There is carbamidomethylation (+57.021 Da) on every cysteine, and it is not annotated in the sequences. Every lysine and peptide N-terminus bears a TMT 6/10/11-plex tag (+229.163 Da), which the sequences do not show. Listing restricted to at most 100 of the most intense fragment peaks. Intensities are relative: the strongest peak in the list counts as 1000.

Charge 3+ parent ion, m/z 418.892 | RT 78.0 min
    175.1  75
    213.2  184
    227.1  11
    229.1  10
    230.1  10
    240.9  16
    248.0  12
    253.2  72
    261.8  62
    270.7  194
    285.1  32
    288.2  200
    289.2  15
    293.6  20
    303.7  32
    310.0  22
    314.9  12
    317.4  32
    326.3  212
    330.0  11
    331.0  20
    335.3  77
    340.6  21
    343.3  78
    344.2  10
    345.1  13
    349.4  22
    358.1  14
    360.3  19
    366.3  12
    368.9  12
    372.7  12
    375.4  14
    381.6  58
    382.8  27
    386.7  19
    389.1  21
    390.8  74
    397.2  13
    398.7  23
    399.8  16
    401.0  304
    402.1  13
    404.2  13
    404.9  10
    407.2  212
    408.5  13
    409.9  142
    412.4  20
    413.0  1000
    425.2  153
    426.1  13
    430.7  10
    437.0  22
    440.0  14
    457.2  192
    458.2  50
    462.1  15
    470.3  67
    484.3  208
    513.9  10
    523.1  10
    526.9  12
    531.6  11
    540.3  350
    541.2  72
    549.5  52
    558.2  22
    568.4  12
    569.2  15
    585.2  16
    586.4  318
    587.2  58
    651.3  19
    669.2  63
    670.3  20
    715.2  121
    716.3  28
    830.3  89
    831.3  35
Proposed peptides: {"INEEDHLR": "99%"}
Mods: only the fixed ones; Chemical formula: C50[13C]4H88N15[15N]O18; Matched intensity: 72%; Backbone bonds with an ion: 7 of 7; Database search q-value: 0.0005; Protein: Creatine kinase B-type (Ckb, P07335); Protein positions: 229-236; Order taken from the database: none
Identified fragments: y1 at 175.1, y2 at 288.2, y3 at 425.2, y3++ at 213.2, y4 at 540.3, y4++ at 270.7, y5 at 669.2, y5++ at 335.3, b1 at 343.3, b2 at 457.2, b3 at 586.4, b4 at 715.2, b5 at 830.3, b6++ at 484.3, y5-H2O++ at 326.3, a3 at 558.2, y3-H2O or b5-H2O++ at 407.2, precursor-H2O+++ at 413.0, y3 isotope at 426.1, b2 isotope at 458.2, y4 isotope at 541.2, b3 isotope at 587.2, y5 isotope at 670.3, b4 isotope at 716.3, b5 isotope at 831.3

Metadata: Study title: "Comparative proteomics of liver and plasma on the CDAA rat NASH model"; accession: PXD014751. Taxonomy: Rattus norvegicus. Recorded for this sample: strain: Han Wistar (RjHan:WI); time: 12 weeks on diet; diet: CDAA and CSAA animals mixed in one TMT plex. Proteins were digested with trypsin. Tandem mass spectra were obtained on Orbitrap Fusion Lumos by means of CID fragmentation. Fragment tolerance: 0.5 m/z.